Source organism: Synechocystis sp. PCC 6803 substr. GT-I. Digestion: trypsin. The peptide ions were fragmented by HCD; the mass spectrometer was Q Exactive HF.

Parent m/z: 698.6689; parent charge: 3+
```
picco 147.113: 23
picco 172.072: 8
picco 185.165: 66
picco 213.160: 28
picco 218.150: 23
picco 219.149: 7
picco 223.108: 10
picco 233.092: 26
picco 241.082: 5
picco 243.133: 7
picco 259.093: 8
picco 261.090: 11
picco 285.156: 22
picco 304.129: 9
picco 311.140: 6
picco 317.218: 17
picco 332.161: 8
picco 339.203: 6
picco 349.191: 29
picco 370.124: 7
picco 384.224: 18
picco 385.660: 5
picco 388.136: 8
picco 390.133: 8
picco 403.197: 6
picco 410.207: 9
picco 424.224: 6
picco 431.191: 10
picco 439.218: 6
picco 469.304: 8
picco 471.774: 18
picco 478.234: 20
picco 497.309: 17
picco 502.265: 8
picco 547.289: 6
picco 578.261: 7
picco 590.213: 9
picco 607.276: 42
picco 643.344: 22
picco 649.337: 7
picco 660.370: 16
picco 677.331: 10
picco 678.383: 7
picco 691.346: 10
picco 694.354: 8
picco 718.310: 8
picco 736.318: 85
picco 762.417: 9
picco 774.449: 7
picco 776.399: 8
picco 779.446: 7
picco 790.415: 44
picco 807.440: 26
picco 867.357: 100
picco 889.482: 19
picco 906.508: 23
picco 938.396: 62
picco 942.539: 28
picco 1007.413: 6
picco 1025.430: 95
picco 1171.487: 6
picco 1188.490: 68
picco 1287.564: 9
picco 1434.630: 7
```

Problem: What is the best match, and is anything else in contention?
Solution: LVGNLYFVYSAMEEEMAK
How sure: confident

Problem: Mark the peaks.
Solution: 147.113 is y1 | 172.072 is int(GN) | 185.165 is a2 | 213.160 is b2 | 218.150 is y2 | 241.082 is int(EE-H2O) | 259.093 is int(EE) | 261.090 is int(ME) | 285.156 is int(GNL) | 311.140 is int(YF) | 332.161 is y3-NH3 | 349.191 is y3 | 370.124 is int(EEE-H2O) | 384.224 is b4 | 388.136 is int(EEE) | 390.133 is int(MEE) | 410.207 is int(YFV) | 424.224 is int(LYF) | 478.234 is y4 | 497.309 is b5 | 607.276 is y5 | 643.344 is b6-NH3 | 660.370 is b6 | 718.310 is y6-H2O | 736.318 is y6 | 779.446 is a7 | 790.415 is b7-NH3 | 807.440 is b7 | 867.357 is y7 | 889.482 is b8-NH3 | 906.508 is b8 | 938.396 is y8 | 1007.413 is y9-H2O | 1025.430 is y9 | 1188.490 is y10 | 1287.564 is y11 | 1434.630 is y12

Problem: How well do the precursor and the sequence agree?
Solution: From the calculated m/z, 698.6689, an error of 0.0 ppm follows.